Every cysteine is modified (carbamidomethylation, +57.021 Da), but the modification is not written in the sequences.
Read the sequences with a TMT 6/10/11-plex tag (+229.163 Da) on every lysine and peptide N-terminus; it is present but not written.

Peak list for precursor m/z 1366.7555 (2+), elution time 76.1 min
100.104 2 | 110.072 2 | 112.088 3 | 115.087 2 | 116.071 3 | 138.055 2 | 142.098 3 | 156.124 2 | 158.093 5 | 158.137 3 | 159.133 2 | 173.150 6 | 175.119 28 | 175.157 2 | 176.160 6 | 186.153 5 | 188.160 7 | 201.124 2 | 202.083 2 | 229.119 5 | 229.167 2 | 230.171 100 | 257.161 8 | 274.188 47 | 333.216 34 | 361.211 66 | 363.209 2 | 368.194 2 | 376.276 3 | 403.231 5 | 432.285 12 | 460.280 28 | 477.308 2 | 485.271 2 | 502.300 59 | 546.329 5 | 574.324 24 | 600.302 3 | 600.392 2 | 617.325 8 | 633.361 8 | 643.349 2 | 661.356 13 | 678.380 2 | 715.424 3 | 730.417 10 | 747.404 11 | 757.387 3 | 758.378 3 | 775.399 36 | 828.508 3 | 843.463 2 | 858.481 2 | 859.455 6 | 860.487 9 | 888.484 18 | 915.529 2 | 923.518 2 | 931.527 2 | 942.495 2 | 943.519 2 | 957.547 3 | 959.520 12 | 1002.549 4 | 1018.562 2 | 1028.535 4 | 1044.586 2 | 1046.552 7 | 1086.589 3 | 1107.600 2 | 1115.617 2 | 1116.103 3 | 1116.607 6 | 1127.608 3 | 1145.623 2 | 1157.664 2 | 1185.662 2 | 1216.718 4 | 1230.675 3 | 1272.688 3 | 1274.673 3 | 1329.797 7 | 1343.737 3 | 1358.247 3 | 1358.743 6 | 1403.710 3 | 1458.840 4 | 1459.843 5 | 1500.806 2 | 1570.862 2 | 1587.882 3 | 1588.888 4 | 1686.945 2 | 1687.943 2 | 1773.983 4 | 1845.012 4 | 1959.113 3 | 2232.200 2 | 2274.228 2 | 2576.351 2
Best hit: MVNSNLASVEELKEIDVEVR
Certainty: 99%
Modifications: only the fixed ones | Molecular formula: C112[13C]8H204N28[15N]2O39S | Calculated mass: 2731.4832 Da | Precursor mass error: +4.9 ppm | Intensity explained: 86% | Bond coverage: 19 of 19 | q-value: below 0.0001 | Protein's organism: Mus musculus | Order not shown by the fragments: none
Annotation: {"112.088": "imm R-NH3", "158.093": "y1-NH3", "175.119": "y1", "201.124": "VE-CO internal", "202.083": "NS internal", "229.119": "VE internal", "230.171": "tag ion", "257.161": "y2-NH3", "274.188": "y2", "333.216": "a1", "361.211": "b1", "403.231": "y3", "432.285": "a2", "460.280": "b2", "485.271": "y4-NH3", "502.300": "y4", "546.329": "a3", "574.324": "b3", "600.302": "y5-NH3", "600.392": "ELK internal", "617.325": "y5", "633.361": "a4", "643.349": "b4-H2O", "661.356": "b4", "715.424": "KEID internal", "730.417": "y6", "747.404": "a5", "757.387": "b5-H2O", "758.378": "b5-NH3", "775.399": "b5", "859.455": "y7", "860.487": "a6", "888.484": "b6", "931.527": "a7", "942.495": "b7-NH3", "959.520": "b7", "1018.562": "a8", "1028.535": "b8-H2O", "1046.552": "b8", "1107.600": "b16-NH3++", "1116.103": "b16++", "1116.607": "b16++ isotope", "1127.608": "b9-H2O", "1145.623": "b9", "1216.718": "y8", "1274.673": "b10", "1329.797": "y9", "1358.247": "prec-NH3++", "1358.743": "prec-NH3++ isotope", "1403.710": "b11", "1458.840": "y10", "1459.843": "y10 isotope", "1570.862": "y11-NH3", "1587.882": "y11", "1588.888": "y11 isotope", "1686.945": "y12", "1687.943": "y12 isotope", "1773.983": "y13", "1845.012": "y14"}

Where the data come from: Sample from Mus musculus. The sample: material: skeletal muscle. The proteins underwent trypsin digestion. Instrument of acquisition: Q Exactive HF.